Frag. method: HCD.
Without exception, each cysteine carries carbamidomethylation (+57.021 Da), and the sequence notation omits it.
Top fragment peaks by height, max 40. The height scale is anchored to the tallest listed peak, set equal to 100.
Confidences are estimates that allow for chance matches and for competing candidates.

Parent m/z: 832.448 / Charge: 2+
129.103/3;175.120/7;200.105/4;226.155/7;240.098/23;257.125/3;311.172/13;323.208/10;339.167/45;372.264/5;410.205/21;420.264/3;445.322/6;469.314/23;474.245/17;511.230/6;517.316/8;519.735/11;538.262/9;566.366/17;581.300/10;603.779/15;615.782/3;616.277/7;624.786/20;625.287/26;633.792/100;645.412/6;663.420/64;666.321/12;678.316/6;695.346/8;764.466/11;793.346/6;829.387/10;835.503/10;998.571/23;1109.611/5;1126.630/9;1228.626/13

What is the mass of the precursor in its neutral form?
The value is 1662.881 Da, the product of (m/z − 1.00728) and 2.

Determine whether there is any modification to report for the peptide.
Yes, the peptide has cyclisation to pyroglutamate on the N-terminus.

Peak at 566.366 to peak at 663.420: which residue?
Measured gap 97.054 versus residue mass 97.053: a match to proline (P).

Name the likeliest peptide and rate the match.
1) [Gln->pyro-Glu]-QQVAQQYATPPPPKK (99%)

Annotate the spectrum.
- y6, 663.420
- b3, 339.167
- b2, 240.098
- y9, 998.571
- y4, 469.314
- b4, 410.205
- y5, 566.366
- a3, 311.172
- b6, 666.321
- y7, 764.466
- internal-PPK, 323.208
- y8, 835.503
- b7, 829.387
- y10, 1126.630
- b5, 538.262
- internal-PPPPK, 517.316
- internal-PK, 226.155
- y3, 372.264
- y10-NH3, 1109.611
- internal-AQ, 200.105
- internal-QQ, 257.125
- internal-PPPK, 420.264
- y1-H2O, 129.103

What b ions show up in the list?
b2, b3, b4, b5, b6 and b7.

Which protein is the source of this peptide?
RING1 and YY1-binding protein (RYBP, Q8N488), residues 64 to 78.